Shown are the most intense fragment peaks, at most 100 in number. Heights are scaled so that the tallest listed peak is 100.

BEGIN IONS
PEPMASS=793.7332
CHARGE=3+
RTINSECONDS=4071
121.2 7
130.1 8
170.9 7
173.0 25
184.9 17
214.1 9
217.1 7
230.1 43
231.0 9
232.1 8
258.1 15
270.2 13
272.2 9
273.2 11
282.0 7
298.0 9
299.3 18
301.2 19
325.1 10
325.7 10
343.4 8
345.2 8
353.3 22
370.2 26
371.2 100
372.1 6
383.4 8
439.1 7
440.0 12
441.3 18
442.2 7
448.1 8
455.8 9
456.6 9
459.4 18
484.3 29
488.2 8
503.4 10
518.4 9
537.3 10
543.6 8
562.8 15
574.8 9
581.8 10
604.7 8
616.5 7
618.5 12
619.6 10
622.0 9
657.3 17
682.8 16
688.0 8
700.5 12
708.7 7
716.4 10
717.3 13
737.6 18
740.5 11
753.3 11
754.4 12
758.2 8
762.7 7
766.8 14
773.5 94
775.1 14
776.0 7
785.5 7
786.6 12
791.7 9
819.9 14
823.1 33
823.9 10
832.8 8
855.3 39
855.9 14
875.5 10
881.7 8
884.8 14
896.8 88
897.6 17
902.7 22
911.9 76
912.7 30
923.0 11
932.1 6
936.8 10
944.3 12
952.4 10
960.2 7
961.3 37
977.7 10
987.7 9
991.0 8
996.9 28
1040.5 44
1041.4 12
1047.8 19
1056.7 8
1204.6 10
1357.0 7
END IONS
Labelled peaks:
y_5: 503.4
y_7++ +HT: 371.2
y_8++ +H: 440.0
y_13++: 740.5
y_16++ +AAS: 855.3
y_17++ +L: 911.9
y_18++ +V: 961.3
y_19++ +A: 996.9
y_20++ +S: 1040.5
b_2 +DG: 173.0
b_3 +G: 230.1
b_4 +A: 301.2
y_1-NH3: 130.1
b_5-H2O: 370.2
b_6-H2O: 441.3
a_10: 785.5
b_17++ or y_15++: 819.9
b_6-H2O isotope: 442.2
Top candidate: DGGASAVLAASIFHFGHHTVGEAK
Confidence: 99%
Could also be: -
Modified residues: none
Formula: C106H159N31O32
Calculated monoisotopic mass: 2378.1767 Da
Precursor mass error: +0.4 ppm
Backbone bonds with an ion: 11 of 23
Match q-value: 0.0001

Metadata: The sample under study is from Methylorubrum extorquens PA1. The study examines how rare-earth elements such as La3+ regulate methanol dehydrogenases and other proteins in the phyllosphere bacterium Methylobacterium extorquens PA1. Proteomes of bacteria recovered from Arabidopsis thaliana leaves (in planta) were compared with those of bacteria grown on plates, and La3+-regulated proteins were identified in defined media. Experimental condition: strain: PA1; material: bacterial cells. Digestion: trypsin. The spectra come from Orbitrap Fusion, and fragmentation was by HCD. The fragment scans are low resolution (about ±0.5 m/z).